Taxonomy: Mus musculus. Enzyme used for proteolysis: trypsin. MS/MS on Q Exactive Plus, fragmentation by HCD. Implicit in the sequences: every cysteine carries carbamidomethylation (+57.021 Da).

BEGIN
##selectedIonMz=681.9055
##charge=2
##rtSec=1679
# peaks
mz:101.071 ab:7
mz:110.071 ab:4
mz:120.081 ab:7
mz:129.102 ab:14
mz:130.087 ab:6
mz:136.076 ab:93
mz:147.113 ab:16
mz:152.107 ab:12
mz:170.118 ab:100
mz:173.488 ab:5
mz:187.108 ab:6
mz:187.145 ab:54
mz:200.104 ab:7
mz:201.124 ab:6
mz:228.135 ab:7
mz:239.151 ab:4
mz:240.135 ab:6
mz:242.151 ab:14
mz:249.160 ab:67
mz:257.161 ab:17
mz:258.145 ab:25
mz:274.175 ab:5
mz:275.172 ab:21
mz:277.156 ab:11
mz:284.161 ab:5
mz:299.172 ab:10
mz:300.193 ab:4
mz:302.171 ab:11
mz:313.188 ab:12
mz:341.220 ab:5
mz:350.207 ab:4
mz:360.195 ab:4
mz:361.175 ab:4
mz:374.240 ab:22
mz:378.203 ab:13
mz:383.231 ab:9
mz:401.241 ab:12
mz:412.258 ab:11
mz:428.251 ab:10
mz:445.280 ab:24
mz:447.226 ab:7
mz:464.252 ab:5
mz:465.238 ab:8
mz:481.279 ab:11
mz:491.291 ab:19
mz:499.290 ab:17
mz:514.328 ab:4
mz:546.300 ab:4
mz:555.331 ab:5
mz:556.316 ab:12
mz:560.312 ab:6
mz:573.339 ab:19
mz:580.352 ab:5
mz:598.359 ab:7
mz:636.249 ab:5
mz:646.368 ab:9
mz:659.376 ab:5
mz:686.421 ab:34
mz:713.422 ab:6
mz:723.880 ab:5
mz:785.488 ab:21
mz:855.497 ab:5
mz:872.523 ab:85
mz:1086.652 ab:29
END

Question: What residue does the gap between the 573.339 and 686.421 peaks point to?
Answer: Gap 113.082: leucine or isoleucine (L/I), residue mass 113.084.

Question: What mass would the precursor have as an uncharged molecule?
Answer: 1361.796 Da, i.e. (m/z − 1.00728) × 2.

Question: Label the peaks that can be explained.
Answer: 147.113 [y1]; 275.172 [y2]; 374.240 [y3]; 445.280 [y4]; 573.339 [y5]; 686.421 [y6]; 785.488 [y7]; 872.523 [y8]; 1086.652 [y9]; 277.156 [b2]; 491.291 [b3]; 129.102 [y1-H2O]; 130.087 [y1-NH3]; 257.161 [y2-H2O]; 258.145 [y2-NH3]; 428.251 [y4-NH3]; 556.316 [y5-NH3]; 855.497 [y8-NH3]; 560.312 [b4-H2O]; 659.376 [b5-H2O]; 249.160 [a2]; 187.108 [int SV]; 200.104 [int QA]; 228.135 [int VQ]; 242.151 [int LQ]; 274.175 [int K(+86.04)S-CO]; 284.161 [int K(+86.04)S-H2O]; 299.172 [int QAV]; 300.193 [int SVL]; 302.171 [int K(+86.04)S]; 313.188 [int LQA]; 341.220 [int VLQ]; 350.207 [int YK(+86.04)-CO]; 378.203 [int YK(+86.04)]; 383.231 [int K(+86.04)SV-H2O]; 401.241 [int K(+86.04)SV]; 412.258 [int VLQA]; 447.226 [int YK(+86.04)S-H2O]; 465.238 [int YK(+86.04)S]; 514.328 [int K(+86.04)SVL]; 101.071 [imm(Q)]; 136.076 [imm(Y)]

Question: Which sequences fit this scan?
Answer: IYK(+86.04)SVLQAVQK, probability 90%

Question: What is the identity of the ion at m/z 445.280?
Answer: At m/z 445.280 the ion is y4, which denotes the last 4 residues (AVQK), charge 1+.

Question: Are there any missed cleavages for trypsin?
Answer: Count: 0.